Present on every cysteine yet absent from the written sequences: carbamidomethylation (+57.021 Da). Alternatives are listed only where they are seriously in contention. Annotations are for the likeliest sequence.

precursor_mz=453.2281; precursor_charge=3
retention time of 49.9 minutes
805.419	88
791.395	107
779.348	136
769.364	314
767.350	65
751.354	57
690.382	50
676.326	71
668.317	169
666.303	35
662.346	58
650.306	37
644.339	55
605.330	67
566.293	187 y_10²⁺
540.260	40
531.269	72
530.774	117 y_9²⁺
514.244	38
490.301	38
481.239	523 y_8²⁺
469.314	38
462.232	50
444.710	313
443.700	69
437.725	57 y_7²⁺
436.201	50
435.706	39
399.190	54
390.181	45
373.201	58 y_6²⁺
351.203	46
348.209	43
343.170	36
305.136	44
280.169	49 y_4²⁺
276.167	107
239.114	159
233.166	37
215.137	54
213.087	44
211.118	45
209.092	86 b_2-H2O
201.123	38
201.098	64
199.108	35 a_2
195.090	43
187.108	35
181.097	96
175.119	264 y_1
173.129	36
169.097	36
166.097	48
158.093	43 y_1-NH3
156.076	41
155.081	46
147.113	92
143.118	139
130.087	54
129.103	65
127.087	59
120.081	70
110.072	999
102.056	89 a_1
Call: EPAVSEGELRDR (0.99)
Mods: none; Calculated mass: 1356.6634 Da; Precursor error: -0.7 ppm; Matched intensity: 24%; Stretches of unproven order: E1-P2, G7-E8, L9-D11

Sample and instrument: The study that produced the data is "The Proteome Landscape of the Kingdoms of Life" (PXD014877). The sample: organism: Gallus gallus; fraction: high-pH fraction 7. Cleavage enzyme: trypsin. Instrument: Q Exactive (fragmentation by HCD).